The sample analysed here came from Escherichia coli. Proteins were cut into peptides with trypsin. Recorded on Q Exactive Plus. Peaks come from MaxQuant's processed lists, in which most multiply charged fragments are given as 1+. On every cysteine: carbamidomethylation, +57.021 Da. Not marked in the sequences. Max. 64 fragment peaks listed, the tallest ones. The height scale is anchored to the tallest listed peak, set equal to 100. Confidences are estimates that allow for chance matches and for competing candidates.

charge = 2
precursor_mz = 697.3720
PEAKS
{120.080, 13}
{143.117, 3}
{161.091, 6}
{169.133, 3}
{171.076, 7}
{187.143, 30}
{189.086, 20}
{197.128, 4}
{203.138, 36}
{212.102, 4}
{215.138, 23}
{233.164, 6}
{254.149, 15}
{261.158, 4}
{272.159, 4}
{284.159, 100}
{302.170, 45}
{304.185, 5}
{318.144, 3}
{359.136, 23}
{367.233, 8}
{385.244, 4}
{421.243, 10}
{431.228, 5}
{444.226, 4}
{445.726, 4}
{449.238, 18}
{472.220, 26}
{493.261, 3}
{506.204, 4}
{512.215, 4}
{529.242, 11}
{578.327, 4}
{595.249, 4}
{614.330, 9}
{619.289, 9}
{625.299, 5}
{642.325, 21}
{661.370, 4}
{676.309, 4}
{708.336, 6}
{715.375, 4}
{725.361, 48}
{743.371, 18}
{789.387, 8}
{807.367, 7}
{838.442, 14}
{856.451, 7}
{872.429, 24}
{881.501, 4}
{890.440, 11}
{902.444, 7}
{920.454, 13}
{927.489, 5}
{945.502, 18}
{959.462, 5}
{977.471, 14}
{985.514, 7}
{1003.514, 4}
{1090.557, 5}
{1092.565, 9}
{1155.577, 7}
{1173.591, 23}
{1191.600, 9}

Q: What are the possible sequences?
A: STIFPNM(ox)IGLTIA - 99%

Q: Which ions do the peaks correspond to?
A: 284.16 b3-H2O, 302.17 b3, 203.14 y2, 187.14 internal TI-CO, 472.22 internal PNM(ox)I, 359.14 internal PNM(ox), 215.14 internal TI, 1173.59 b11-H2O, 642.33 b6-H2O, 189.09 b2, 743.37 b7-CH4SO, 449.24 b4, 945.50 y9, 254.15 internal GLT-H2O, 977.47 b9, 920.45 b8, 120.08 Imm-F, 529.24 internal PNM(ox)IG, 421.24 a4, 1092.57 y10, 1191.60 b11, 902.44 b8-H2O, 856.45 b8-CH4SO, 807.37 b7, 171.08 b2-H2O, 161.09 a2, 233.16 internal IF-CO, 927.49 y9-H2O, 959.46 b9-H2O, 431.23 b4-H2O, 1090.56 b10, 304.19 y3, 272.16 internal GLT, 197.13 internal TI-H2O, 506.20 internal FPNM(ox), 212.10 internal PN, 881.50 y9-CH4SO, 261.16 internal IF, 385.24 internal IGLT, 318.14 internal M(ox)IG

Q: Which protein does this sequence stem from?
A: Small ribosomal subunit protein uS19 (rpsS, P0A7U5), residues 38 to 50.

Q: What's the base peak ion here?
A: m/z 284.159, ion b3-H2O, the first 3 residues (STI), charge 1+ after loss of water.

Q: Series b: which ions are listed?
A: b2, b3, b4, b7, b8, b9, b10 and b11.

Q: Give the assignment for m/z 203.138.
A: The peak at m/z 203.138 is y2: the last 2 residues (IA), charge 1+.